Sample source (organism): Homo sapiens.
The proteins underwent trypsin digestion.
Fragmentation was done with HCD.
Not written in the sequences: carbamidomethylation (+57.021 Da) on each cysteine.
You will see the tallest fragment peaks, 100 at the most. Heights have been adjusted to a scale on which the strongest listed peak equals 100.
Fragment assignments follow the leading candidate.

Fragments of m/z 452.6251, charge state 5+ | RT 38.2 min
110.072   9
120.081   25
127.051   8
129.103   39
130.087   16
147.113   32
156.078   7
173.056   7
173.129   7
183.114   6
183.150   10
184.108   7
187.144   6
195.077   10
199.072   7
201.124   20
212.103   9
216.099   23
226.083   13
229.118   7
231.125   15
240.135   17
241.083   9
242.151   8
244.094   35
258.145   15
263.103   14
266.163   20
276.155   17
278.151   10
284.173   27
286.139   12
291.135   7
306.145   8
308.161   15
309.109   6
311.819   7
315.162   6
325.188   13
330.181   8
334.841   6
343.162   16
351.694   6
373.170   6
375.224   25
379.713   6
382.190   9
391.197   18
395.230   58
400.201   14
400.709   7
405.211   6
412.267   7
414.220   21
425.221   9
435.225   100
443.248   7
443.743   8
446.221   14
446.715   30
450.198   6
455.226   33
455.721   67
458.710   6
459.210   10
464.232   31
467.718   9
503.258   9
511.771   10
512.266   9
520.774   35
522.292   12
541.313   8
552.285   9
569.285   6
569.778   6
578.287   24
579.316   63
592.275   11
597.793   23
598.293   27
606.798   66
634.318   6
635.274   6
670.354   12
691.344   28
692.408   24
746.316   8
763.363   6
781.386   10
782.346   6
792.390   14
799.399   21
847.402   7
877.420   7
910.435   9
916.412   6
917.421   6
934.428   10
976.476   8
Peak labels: 147.113 y1, 284.173 y2, 412.267 y3, 541.313 y4, 670.354 y5, 799.399 y6, 400.201 y6++, 464.232 y7++, 520.774 y8++, 578.287 y9++, 606.798 y10++, 244.094 b2, 343.162 b3, 847.402 b7, 934.428 b8, 467.718 b8++, 129.103 y1-H2O, 130.087 y1-NH3, 266.163 y2-H2O, 781.386 y6-H2O, 391.197 y6-H2O++, 910.435 y7-NH3, 455.226 y7-H2O++, 455.721 y7-NH3++, 511.771 y8-H2O++, 512.266 y8-NH3++, 569.285 y9-H2O++, 569.778 y9-NH3++, 597.793 y10-H2O++, 226.083 b2-H2O, 916.412 b8-H2O, 458.710 b8-H2O++, 459.210 b8-NH3++, 216.099 a2, 173.056 int. GD, 173.129 int. SI-CO, 183.114 int. SI-H2O, 201.124 int. SI, 229.118 int. EV, 240.135 int. EK-H2O, 242.151 int. LQ, 258.145 int. EK, 286.139 int. IGD, 110.072 imm H, 120.081 imm F, 598.293 y10-H2O++ iso1, 917.421 b8-H2O iso1
Peptide: NEVNDKFSIGDLQEEEKHK
Match confidence: secure
PTMs: none; Chemical formula: C96H151N27O36; Mass error: +3.4 ppm; Matched intensity: 53%; Taxon: Homo sapiens; Residues whose order the peaks leave open: N1-E2, N4-F7
Likely interfering peptide: NPIGFVEK, 2+, precursor 452.25. Ions: 212.103 b2, 276.155 y2, 325.188 b3, 375.224 y3, 522.292 y4, 579.316 y5